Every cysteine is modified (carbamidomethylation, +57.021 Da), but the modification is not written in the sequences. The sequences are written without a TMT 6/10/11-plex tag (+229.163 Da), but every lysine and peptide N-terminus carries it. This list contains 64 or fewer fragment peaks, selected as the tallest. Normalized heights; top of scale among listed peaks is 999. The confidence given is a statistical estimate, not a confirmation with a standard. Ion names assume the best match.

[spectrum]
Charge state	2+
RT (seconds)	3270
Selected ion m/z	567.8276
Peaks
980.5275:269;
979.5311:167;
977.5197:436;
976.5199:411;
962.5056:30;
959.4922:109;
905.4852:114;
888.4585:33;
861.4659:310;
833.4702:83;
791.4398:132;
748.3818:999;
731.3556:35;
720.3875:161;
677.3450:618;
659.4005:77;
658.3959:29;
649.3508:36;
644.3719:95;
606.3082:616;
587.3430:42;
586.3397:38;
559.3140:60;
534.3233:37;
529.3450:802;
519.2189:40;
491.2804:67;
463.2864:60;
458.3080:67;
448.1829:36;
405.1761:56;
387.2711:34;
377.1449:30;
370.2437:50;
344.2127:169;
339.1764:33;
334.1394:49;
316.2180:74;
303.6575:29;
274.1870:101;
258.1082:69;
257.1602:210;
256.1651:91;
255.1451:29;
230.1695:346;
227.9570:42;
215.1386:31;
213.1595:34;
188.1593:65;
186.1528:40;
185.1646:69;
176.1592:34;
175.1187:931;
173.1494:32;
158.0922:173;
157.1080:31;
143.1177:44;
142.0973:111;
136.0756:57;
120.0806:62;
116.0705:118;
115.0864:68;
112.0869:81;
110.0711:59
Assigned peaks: 175.1187: y(1)+, 274.1870: y(2)+, 387.2711: y(3)+, 458.3080: y(4)+, 529.3450: y(5)+, 644.3719: y(6)+, 791.4398: y(7)+, 344.2127: b(1)+, 491.2804: b(2)+, 606.3082: b(3)+, 677.3450: b(4)+, 748.3818: b(5)+, 861.4659: b(6)+, 157.1080: y(1)-H2O+, 158.0922: y(1)-NH3+, 257.1602: y(2)-NH3+, 370.2437: y(3)-NH3+, 731.3556: b(5)-NH3+, 316.2180: a(1)+, 463.2864: a(2)+, 649.3508: a(4)+, 720.3875: a(5)+, 833.4702: a(6)+, 559.3140: p-NH3++, 185.1646: internal-IV-CO, 213.1595: internal-IV, 256.1651: internal-AAI, 258.1082: internal-DAA, 334.1394: internal-FDA, 405.1761: internal-FDAA, 112.0869: Imm-R-NH3, 120.0806: Imm-F, 230.1695: intact tag
Suggested sequence: NFDAAIVR (99%)
Molecular formula: C48[13C]4H84N13[15N]O14; Precursor error: +0.9 ppm; Cleavages seen: 7 of 7; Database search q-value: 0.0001; Protein's organism: Drosophila melanogaster

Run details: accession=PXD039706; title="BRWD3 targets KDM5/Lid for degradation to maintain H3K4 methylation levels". The sample originates from Drosophila melanogaster. Protease: trypsin. Spectra were acquired by HCD fragmentation; the instrument was Orbitrap Fusion.